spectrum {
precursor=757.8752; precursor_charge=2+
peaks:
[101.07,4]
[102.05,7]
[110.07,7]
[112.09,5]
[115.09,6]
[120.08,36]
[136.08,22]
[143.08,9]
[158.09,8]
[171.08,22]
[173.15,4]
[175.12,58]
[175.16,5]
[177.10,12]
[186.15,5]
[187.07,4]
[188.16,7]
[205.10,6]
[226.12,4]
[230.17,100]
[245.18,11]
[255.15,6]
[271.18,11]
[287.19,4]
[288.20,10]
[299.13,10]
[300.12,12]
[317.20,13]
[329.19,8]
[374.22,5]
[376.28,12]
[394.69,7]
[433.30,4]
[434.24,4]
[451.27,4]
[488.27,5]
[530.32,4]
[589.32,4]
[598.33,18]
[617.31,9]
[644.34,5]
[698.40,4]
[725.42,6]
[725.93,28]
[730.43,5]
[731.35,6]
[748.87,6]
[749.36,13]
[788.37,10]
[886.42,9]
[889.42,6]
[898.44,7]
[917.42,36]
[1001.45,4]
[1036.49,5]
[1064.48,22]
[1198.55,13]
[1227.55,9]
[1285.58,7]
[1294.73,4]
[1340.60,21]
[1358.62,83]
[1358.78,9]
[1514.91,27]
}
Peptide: (tmt)-SGNENGEFYLR
Probability correct: 0.99
Modifications: a TMT 6/10/11-plex tag on the N-terminus | Organism: Homo sapiens | Neutral mass: 1513.736 Da | Residues the ladder does not order: none
Assignments: 102.05: immonium E | 112.09: immonium R-NH3 | 120.08: immonium F | 136.08: immonium Y | 158.09: y1-NH3 | 175.12: y1 | 230.17: tag ion | 271.18: y2-NH3 | 288.20: y2 | 317.20: b1 | 374.22: b2 | 434.24: y3-NH3 | 451.27: y3 | 488.27: b3 | 589.32: a4 | 598.33: y4 | 617.31: b4 | 731.35: b5 | 748.87: precursor-H2O 2+ | 749.36: precursor-NH3 2+ | 788.37: b6 | 889.42: a7 | 898.44: y7 | 917.42: b7 | 1036.49: a8 | 1064.48: b8 | 1198.55: y10 | 1227.55: b9

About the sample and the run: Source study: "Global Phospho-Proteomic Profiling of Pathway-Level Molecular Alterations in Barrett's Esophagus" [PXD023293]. Sample organism: Homo sapiens. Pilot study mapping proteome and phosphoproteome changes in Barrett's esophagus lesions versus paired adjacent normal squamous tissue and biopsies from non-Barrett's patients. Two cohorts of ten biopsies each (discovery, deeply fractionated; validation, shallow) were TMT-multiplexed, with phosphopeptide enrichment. The sample: material: esophageal biopsy; multiplexed: Barrett's esophagus, paired adjacent normal and non-Barrett's control biopsies. Digestion protease: trypsin. Recorded on Q Exactive HF-X. Processing: isotope clusters collapsed and converted to charge 1; other peaks left as measured.